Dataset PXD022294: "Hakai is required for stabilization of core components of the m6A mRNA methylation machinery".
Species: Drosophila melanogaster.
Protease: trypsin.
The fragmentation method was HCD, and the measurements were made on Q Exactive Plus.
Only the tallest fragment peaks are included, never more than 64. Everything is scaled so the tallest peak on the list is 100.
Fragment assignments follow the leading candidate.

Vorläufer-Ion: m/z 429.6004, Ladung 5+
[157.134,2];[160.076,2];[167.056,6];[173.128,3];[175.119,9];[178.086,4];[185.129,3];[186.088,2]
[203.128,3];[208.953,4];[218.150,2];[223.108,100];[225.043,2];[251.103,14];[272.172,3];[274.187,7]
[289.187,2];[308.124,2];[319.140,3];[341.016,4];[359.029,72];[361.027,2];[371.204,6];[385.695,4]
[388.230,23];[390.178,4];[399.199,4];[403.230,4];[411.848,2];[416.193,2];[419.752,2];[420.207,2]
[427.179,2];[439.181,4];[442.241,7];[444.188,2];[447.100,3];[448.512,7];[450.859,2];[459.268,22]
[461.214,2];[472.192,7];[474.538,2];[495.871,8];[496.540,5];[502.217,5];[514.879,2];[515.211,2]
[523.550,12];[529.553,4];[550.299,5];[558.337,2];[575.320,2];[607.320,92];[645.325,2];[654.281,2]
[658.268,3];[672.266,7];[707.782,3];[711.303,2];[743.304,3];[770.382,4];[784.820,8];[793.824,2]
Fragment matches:
y(1) +R	175.12
y(2) +V	274.19
y(3) +N	388.23
y(4) +A	459.27
y(5) +V	558.34
b(11)^2+	672.27
b(11)^3+	448.51
b(12)^2+ +A	707.78
b(12)^3+	472.19
b(13)^2+ +A	743.30
b(13)^3+	495.87
b(14)^2+ +T	793.82
b(14)^3+	529.55
y(3)-NH3	371.20
y(4)-NH3	442.24
b(5)-H2O^2+	308.12
b(14)-H2O^2+	784.82
Candidates:
- M[+15.9949]NFSHGSHEYHAATVANVR (90%)
Modified residues: oxidation on M1 | Elemental formula: C91H134N30O29S | Error: +0.1 ppm | Bond coverage: 8 of 18 | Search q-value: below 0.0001 | From protein: Pyruvate kinase (Pyk, O62619) | Location: 77-95 | Species: Drosophila melanogaster | Observed mass: 2142.966 Da | Order taken from the database: M1-H11